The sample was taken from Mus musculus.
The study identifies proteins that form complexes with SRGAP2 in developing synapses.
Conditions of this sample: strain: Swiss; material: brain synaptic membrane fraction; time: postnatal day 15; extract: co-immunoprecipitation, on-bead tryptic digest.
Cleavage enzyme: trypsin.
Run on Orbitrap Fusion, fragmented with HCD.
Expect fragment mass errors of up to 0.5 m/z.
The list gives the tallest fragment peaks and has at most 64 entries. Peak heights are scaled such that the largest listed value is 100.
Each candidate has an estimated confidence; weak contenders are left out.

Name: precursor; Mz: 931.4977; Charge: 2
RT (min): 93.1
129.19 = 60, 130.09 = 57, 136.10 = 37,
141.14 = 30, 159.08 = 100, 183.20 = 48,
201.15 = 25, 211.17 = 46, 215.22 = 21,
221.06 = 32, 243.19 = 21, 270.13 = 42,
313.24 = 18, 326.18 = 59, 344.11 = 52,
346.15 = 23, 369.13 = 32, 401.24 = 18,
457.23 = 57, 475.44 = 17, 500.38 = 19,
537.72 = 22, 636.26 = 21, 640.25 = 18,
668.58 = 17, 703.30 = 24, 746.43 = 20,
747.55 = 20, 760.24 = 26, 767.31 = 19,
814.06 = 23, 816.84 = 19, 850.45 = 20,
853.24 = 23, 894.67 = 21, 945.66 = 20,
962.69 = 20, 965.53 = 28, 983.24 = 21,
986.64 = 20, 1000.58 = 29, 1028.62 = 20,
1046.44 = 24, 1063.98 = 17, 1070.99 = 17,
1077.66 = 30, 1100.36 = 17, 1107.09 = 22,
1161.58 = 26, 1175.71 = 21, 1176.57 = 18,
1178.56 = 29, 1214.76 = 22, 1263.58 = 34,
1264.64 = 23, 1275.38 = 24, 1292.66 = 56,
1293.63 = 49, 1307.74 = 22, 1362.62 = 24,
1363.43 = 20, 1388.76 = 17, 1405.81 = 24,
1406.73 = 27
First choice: ITELINTLNFLDEAQK
Confidence: very strong
Calculated monoisotopic mass: 1860.9833 Da
Share of listed intensity explained: 27%
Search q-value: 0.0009
Source protein: EH domain binding protein 1 (Ehbp1, Q5SS55)
Protein positions: 210-225
Organism: Mus musculus
Measured neutral mass: 1860.981 Da
Order not fixed by the main ion series: I1-T2, L8-N9, L11-E13, A14-K16
Assignments: 346.15 y3 +AQK, 703.30 y6 +LDE, 850.45 y7 +F, 1077.66 y9 +LN, 1178.56 y10 +T, 1292.66 y11 +N, 1405.81 y12 +I, 215.22 b2 +IT, 344.11 b3 +E, 457.23 b4 +L, 1161.58 y10-NH3, 326.18 b3-H2O, 767.31 b7-H2O, 1293.63 y11 13C